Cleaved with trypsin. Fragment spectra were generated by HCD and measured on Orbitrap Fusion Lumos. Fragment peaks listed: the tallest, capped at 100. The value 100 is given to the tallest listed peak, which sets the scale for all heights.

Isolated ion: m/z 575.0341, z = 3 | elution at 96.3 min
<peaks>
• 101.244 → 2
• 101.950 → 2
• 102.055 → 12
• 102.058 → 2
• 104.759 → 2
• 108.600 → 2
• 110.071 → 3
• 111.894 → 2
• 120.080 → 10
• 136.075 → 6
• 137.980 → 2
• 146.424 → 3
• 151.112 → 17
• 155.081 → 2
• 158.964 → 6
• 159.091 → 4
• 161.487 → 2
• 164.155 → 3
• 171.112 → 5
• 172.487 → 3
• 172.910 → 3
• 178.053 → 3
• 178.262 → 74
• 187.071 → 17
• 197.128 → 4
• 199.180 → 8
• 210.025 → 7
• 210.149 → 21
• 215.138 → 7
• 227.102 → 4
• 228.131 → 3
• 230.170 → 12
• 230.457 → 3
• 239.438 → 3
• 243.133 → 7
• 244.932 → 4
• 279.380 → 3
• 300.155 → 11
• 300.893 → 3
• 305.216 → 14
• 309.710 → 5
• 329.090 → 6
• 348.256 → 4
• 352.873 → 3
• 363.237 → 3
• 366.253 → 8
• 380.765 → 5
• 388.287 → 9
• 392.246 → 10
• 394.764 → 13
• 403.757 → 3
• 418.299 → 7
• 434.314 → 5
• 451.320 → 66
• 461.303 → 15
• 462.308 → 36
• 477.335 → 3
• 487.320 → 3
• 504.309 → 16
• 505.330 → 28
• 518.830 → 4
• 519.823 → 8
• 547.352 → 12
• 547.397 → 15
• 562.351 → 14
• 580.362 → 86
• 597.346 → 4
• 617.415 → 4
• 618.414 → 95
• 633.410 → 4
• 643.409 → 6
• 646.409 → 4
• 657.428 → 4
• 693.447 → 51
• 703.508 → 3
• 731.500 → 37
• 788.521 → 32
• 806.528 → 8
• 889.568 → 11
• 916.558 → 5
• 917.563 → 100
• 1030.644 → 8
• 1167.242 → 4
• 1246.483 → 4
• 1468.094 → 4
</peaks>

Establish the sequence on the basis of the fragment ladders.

Charge 3+ and m/z 575.0341 put the neutral mass of the precursor at 1722.080 Da.

y ladder (C-terminus first), start = water + proton (19.018):
y1 451.320: +432.302 = K(+304.21)
y2 580.362: +129.042 = E
y3 693.447: +113.085 = L/I
y4 806.528: +113.081 = L/I
Whole peptide (MH+) minus the last y ion: 916.56 = residues left unassigned

b ladder as read from the N-terminus, with a proton (1.007) as the base:
b1 392.246: +391.239 = S with the terminal +304.21
b2 505.330: +113.084 = L/I
b3 618.414: +113.084 = L/I
b4 731.500: +113.086 = L/I
b5 788.521: +57.021 = G
b6 917.563: +129.042 = E
b7 1030.644: +113.081 = L/I
MH+ less water exceeds the last b ion by 674.43, corresponding to residues left unassigned

The match is (+304.21)-SILIGEILEK(+304.21) (calculated mass 1722.079 Da). The mass differences alone cannot distinguish L from I.

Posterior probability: 0.99
Interpreted peaks: 451.32 [y1], 580.36 [y2], 693.45 [y3], 806.53 [y4], 392.25 [b1], 505.33 [b2], 618.41 [b3], 731.50 [b4], 788.52 [b5], 917.56 [b6], 1030.64 [b7], 562.35 [y2-H2O], 394.76 [y4-H2O 2+], 657.43 [y9-H2O 2+], 487.32 [b2-H2O], 477.34 [a2], 703.51 [a4], 889.57 [a6], 171.11 [internal IG], 187.07 [internal GE], 215.14 [internal EI-CO], 243.13 [internal EI], 300.16 [internal IGE], 102.06 [immonium E], 305.22 [intact tag]